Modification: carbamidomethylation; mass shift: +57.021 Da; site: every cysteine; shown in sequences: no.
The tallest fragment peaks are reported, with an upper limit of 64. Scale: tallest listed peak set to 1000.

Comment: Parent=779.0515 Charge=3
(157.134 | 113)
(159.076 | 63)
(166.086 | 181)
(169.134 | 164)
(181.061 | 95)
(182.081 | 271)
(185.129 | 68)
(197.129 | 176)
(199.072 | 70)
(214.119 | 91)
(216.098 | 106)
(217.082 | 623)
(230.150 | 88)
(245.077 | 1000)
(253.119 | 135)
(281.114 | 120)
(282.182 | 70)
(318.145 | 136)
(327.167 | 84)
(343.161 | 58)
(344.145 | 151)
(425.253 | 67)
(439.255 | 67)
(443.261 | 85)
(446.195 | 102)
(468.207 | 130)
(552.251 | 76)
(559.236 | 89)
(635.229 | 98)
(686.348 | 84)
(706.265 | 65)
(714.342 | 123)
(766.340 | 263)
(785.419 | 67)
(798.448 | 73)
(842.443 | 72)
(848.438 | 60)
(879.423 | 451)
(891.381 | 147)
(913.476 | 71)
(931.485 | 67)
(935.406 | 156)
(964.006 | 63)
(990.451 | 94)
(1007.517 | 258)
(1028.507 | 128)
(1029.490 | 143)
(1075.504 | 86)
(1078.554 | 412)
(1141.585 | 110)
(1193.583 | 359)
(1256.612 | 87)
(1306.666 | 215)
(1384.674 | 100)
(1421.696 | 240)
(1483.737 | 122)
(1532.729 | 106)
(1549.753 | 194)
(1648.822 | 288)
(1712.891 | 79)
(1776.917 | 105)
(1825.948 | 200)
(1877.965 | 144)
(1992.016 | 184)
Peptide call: DEVNTKVQDLDAKIREAEDF
Certainty: 0.99
Next best: n/a
Modified residues: none | Theoretical neutral mass: 2334.1339 Da | Error: -0.5 ppm | Share of listed intensity explained: 60% | Cleavages seen: 15 of 19 | Taxon: Caenorhabditis elegans | Precursor neutral mass: 2334.133 Da | Order not shown by the fragments: D1-E2, R15-E18
Peak labels: 166.09 -> y1 | 214.12 -> internal-VN | 216.10 -> internal-NT | 217.08 -> a2 | 230.15 -> internal-TK | 245.08 -> b2 | 281.11 -> y2 | 343.16 -> internal-EVN | 344.15 -> b3 | 443.26 -> internal-VNTK | 559.24 -> b5 | 766.34 -> y6 | 785.42 -> b14(2+) | 879.42 -> y7 | 1007.52 -> y8 | 1029.49 -> b9 | 1078.55 -> y9 | 1193.58 -> y10 | 1306.67 -> y11 | 1421.70 -> y12 | 1532.73 -> y13-NH3 | 1549.75 -> y13 | 1648.82 -> y14 | 1776.92 -> y15 | 1877.97 -> y16 | 1992.02 -> y17

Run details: The material is from Caenorhabditis elegans. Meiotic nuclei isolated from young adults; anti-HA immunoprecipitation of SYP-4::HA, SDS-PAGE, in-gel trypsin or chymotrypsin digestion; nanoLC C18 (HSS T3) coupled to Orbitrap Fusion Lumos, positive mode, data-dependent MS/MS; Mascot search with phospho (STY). Conditions of this sample: strain: syp-4::ha(ie29); gfp::cosa-1(meIs8); genotype: HA-tagged SYP-4, GFP-tagged COSA-1; material: meiotic nuclei from germline; time: young adult (48 hours after L1); medium: peptone-enriched nematode growth medium with E. coli OP50; treatment: bait: anti-HA antibody (SYP-4::HA); extract: anti-HA immunoprecipitation, in-gel digestion. Proteins were digested with chymotrypsin.